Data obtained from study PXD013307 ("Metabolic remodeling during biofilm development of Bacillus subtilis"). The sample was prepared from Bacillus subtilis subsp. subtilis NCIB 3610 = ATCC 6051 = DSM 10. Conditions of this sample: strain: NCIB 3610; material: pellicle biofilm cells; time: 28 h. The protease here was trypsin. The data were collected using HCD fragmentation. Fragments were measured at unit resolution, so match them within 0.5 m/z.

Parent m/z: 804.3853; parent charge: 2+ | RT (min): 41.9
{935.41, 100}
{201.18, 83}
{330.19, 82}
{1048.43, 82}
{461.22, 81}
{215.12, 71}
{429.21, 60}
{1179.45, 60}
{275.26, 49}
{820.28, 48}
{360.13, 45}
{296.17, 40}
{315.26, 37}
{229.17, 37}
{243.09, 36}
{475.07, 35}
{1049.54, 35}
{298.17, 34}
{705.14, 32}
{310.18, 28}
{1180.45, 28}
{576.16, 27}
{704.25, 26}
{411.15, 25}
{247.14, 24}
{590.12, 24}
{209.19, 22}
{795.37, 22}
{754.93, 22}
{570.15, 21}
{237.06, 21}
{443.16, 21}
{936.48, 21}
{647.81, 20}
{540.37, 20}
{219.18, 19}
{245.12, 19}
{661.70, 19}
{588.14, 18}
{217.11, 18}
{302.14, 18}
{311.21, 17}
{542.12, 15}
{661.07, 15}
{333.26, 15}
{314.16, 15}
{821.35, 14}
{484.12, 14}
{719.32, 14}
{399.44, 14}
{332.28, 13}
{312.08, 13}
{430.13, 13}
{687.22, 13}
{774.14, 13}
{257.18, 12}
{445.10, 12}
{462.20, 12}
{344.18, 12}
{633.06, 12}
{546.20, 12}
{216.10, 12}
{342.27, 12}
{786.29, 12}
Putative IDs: {"VTLDMLDDEDWKK": "99%"}
Formula: C70H110N16O25S
Mass error: +0.7 ppm
Intensity explained: 54%
Cleavages seen: 11 of 12
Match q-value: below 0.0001
Precursor neutral mass: 1606.756 Da
Labelled peaks:
* 201.18 = b2
* 257.18 = y2-18
* 275.26 = y2
* 296.17 = b3-18
* 314.16 = b3
* 411.15 = b4-18
* 429.21 = b4
* 430.13 = b4 isotope
* 443.16 = y3-18
* 461.22 = y3
* 462.20 = y3 isotope
* 542.12 = b5-18
* 576.16 = y4
* 590.12 = y9(2+)
* 647.81 = y10(2+)
* 687.22 = y5-18
* 704.25 = y11(2+)
* 705.14 = y5
* 754.93 = y12(2+)
* 795.37 = precursor-18(2+)
* 820.28 = y6
* 821.35 = y6 isotope
* 935.41 = y7
* 936.48 = y7 isotope
* 1048.43 = y8
* 1049.54 = y8 isotope
* 1179.45 = y9
* 1180.45 = y9 isotope